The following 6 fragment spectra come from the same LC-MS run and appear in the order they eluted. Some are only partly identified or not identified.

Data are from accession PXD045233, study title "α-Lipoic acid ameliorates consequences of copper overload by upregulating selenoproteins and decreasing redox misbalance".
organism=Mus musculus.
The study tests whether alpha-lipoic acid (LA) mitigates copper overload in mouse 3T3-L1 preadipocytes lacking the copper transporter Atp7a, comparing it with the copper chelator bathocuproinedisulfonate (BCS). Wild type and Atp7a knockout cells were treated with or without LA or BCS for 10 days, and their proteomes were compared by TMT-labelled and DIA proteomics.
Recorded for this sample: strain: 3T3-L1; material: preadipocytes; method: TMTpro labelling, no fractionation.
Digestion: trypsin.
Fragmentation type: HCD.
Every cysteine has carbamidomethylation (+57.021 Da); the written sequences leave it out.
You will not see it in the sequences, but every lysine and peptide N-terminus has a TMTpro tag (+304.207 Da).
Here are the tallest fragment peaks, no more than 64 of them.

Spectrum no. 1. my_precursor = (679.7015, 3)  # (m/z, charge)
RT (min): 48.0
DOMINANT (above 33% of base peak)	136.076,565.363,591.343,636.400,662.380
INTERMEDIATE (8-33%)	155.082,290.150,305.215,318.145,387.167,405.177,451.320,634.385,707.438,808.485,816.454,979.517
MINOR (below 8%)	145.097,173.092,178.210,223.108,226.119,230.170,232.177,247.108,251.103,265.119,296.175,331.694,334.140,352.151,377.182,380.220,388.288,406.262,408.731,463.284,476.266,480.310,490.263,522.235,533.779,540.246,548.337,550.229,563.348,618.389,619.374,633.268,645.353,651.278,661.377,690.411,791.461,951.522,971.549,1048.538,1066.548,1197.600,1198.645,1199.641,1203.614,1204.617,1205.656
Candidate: unidentified

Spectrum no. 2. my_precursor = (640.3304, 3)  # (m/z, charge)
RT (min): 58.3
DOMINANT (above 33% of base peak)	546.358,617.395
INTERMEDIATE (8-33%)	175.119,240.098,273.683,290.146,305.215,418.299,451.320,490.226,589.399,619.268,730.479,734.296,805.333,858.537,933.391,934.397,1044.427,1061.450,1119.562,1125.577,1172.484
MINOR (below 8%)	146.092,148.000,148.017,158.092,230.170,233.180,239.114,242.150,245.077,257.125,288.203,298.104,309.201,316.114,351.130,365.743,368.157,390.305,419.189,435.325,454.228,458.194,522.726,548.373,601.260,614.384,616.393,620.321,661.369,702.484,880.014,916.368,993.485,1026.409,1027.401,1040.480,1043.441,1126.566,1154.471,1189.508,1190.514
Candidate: IQALQQQADDAEER
Estimated probability: 0.75
Fragment annotation: 158.092 y1-NH3, 175.119 y1, 242.150 internal-LQ, 257.125 internal-QQ, 298.104 internal-DAE-H2O, 305.215 tag ion, 316.114 internal-DAE, 390.305 a1, 418.299 b1, 458.194 y8-H2O²⁺, 546.358 b2, 589.399 a3, 601.260 y5-H2O, 617.395 b3, 619.268 y5, 702.484 a4, 730.479 b4, 734.296 y6, 805.333 y7, 858.537 b5, 916.368 y8-NH3, 933.391 y8, 934.397 y8 iso1, 1043.441 y9-H2O, 1044.427 y9-NH3, 1061.450 y9, 1172.484 y10-NH3, 1189.508 y10, 1190.514 y10 iso1

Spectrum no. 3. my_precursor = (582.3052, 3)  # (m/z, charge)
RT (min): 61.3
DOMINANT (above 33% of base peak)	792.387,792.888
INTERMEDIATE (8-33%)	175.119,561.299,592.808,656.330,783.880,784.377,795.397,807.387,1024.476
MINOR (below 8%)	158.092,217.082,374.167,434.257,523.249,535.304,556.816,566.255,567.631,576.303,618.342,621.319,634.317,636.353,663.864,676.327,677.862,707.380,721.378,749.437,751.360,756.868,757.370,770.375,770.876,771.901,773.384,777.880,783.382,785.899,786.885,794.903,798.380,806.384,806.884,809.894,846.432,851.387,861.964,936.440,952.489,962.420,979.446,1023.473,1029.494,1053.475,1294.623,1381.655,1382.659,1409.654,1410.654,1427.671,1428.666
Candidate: no confident match

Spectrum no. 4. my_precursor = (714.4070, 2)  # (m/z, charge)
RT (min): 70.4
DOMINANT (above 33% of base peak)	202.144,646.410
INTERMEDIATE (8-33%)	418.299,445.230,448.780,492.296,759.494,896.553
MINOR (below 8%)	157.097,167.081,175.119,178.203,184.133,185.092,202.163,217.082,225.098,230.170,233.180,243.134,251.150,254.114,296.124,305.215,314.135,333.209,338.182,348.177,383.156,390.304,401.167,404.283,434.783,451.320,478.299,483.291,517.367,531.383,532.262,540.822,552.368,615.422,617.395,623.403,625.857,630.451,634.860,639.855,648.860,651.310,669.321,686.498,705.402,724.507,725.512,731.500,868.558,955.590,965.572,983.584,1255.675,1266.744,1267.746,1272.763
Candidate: LIDLHSPSEI
Estimated probability: 0.99
Modified residues: only the fixed ones | Intensity explained: 48% | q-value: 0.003 | Organism: Mus musculus | Termini: one end was not made by the enzyme | Residues the ladder does not order: S8-E9
Fragment annotation: 243.134 y2-H2O, 296.124 internal-PSE-H2O, 305.215 tag ion, 314.135 internal-PSE, 338.182 internal-LHS, 348.177 y3, 390.304 a1, 401.167 internal-SPSE, 418.299 b1, 445.230 y4, 448.780 b5²⁺, 483.291 b6-H2O²⁺, 492.296 b6²⁺, 531.383 b2, 532.262 y5, 540.822 b7²⁺, 639.855 b9-H2O²⁺, 646.410 b3, 648.860 b9²⁺, 651.310 y6-H2O, 669.321 y6, 705.402 precursor-H2O²⁺, 731.500 a4, 759.494 b4, 868.558 a5, 896.553 b5, 955.590 a6, 965.572 b6-H2O, 983.584 b6

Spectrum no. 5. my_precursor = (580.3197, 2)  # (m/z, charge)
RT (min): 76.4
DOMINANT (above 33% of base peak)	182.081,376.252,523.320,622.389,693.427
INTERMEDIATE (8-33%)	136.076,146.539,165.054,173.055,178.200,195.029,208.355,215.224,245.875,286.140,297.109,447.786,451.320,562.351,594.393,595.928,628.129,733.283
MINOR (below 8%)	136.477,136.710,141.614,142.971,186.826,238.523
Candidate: AFVAIGDY
Estimated probability: 0.99
Modified residues: only the fixed ones | Intensity explained: 70% | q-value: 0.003 | Organism: Mus musculus | Termini: one end was not made by the enzyme | Residues the ladder does not order: I5-G6
Fragment annotation: 136.076 Imm-Y, 173.055 internal-GD, 182.081 y1, 286.140 internal-IGD, 297.109 y2, 376.252 b1, 523.320 b2, 594.393 a3, 622.389 b3, 693.427 b4

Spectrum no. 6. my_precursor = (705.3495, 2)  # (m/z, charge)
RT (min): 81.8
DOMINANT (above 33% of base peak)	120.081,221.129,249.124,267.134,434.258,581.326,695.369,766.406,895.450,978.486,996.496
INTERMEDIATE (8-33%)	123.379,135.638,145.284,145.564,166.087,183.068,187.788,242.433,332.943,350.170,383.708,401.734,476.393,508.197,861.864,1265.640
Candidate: EFNAETFTF
Estimated probability: 0.99
Modified residues: only the fixed ones | Intensity explained: 72% | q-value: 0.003 | Organism: Homo sapiens | Termini: one end was not made by the enzyme | Residues the ladder does not order: none
Fragment annotation: 120.081 Imm-F, 166.087 y1, 249.124 y2-H2O, 267.134 y2, 350.170 internal-TFT, 434.258 b1, 581.326 b2, 695.369 b3, 766.406 b4, 895.450 b5, 978.486 b6-H2O, 996.496 b6